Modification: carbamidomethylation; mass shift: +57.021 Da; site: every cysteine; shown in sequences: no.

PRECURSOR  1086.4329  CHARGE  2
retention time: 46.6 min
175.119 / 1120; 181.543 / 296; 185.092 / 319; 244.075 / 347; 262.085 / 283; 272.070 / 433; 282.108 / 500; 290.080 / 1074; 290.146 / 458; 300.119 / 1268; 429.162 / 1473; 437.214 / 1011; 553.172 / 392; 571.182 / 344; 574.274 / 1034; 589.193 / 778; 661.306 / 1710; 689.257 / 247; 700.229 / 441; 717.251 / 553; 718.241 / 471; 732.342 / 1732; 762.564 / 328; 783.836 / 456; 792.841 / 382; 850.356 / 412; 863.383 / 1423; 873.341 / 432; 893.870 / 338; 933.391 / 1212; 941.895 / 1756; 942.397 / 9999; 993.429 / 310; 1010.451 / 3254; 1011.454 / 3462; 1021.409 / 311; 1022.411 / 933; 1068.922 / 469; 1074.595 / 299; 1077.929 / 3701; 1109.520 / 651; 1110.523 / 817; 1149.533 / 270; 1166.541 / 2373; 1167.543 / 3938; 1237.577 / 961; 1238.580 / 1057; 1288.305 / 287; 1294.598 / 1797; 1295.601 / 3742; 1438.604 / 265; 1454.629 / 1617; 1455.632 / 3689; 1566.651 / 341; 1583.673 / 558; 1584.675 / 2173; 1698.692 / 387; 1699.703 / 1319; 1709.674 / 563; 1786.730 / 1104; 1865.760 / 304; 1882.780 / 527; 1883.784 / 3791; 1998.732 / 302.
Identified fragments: 175.119 (y1) | 290.146 (y2) | 437.214 (y3) | 574.274 (y4) | 661.306 (y5) | 732.342 (y6) | 863.383 (y7) | 1010.451 (y8) | 1109.520 (y9) | 1166.541 (y10) | 1237.577 (y11) | 1294.598 (y12) | 1454.629 (y13) | 1583.673 (y14) | 1698.692 (y15) | 1882.780 (y17) | 941.895 (y17++) | 290.080 (b2) | 589.193 (b5) | 718.241 (b6) | 993.429 (y8-NH3) | 1566.651 (y14-NH3) | 1865.760 (y17-NH3) | 933.391 (y17-NH3++) | 272.070 (b2-H2O) | 571.182 (b5-H2O) | 700.229 (b6-H2O) | 262.085 (a2) | 1077.929 (precursor-NH3++) | 185.092 (int. PS) | 282.108 (int. PSD-H2O) | 300.119 (int. PSD) | 429.162 (int. PSDE) | 1011.454 (y8 iso1) | 1110.523 (y9 iso1) | 1238.580 (y11 iso1)
Peptide call: ECPSDECGAGVFMASHFDR
Reliability: firm
Next best: none in contention
Molecular formula: C89H130N26O32S3
Monoisotopic mass: 2170.8507 Da
Error: +0.3 ppm
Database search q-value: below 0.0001
Protein: Ubiquitin-ribosomal protein eS31 fusion protein (RPS27A, P62979)
Order not fixed by the main ion series: E1-C2, P3-S4

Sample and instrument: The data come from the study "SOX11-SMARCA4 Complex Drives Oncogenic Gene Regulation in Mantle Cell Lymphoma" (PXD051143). The origin of the sample is Homo sapiens. Recorded for this sample: strain: JVM2; material: nuclear protein extract; genotype: BioID2 only (control); treatment: doxycycline 0.1 ug/mL and biotin 50 uM; time: 24 h; extract: streptavidin pull-down of biotinylated proteins. Digestion: trypsin. Instrument: Orbitrap Fusion Lumos, HCD.